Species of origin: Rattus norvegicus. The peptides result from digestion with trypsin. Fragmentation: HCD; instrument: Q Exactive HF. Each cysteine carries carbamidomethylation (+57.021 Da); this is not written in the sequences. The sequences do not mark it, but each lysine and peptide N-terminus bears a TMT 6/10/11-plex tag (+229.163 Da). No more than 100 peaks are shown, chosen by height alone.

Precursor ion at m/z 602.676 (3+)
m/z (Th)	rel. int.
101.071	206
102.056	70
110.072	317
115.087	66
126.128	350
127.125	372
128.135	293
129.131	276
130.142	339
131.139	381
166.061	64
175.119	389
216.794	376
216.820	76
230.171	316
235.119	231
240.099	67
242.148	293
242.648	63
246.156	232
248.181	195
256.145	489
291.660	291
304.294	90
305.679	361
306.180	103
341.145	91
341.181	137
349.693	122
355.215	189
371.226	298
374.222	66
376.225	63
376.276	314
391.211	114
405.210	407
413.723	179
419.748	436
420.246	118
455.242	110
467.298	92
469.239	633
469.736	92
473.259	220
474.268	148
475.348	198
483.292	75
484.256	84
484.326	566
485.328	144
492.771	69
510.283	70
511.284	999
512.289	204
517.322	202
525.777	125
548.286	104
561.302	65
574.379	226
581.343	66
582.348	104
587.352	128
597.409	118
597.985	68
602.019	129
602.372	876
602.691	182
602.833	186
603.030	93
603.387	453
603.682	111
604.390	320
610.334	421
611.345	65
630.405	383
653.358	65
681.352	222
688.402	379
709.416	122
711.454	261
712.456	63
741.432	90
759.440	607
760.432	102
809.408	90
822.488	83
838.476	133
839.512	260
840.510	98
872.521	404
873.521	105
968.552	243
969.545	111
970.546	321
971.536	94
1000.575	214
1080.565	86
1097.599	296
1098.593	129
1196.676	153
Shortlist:
#1 GSHVVEEQNLPLVR	99%
Formula: C76[13C]4H133N22[15N]O24; Monoisotopic mass: 1804.9998 Da; Explained intensity: 39%; Bonds covered: 10 of 13; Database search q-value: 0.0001; Protein match: TP53-binding protein 1 (Tp53bp1, F1M842); Organism: Rattus norvegicus; Residues the ladder does not order: G1-S2, P11-V13
Fragment ions:
175.119 → y1
484.326 → y4
597.409 → y5
711.454 → y6
839.512 → y7
968.552 → y8
1097.599 → y9
1196.676 → y10
374.222 → b2
511.284 → b3
256.145 → b3^2
305.679 → b4^2
709.416 → b5
355.215 → b5^2
484.256 → b7^2
548.286 → b8^2
467.298 → y4-NH3
822.488 → y7-NH3
1080.565 → y9-NH3
483.292 → a3
101.071 → imm(Q)
102.056 → imm(E)
110.072 → imm(H)
230.171 → tag ion
126.128 → reporter
127.125 → reporter
128.135 → reporter
129.131 → reporter
130.142 → reporter
131.139 → reporter
306.180 → b4^2 M+1
485.328 → y4 M+1
512.289 → b3 M+1
712.456 → y6 M+1
840.510 → y7 M+1
Probably mixed in: QDHAQQLATIVEAR [z=3] - y2 246.156, b2 473.259, y4 474.268, y5 587.352, b4 681.352, y6 688.402, y7 759.440, b5 809.408, y8 872.521, y9 1000.575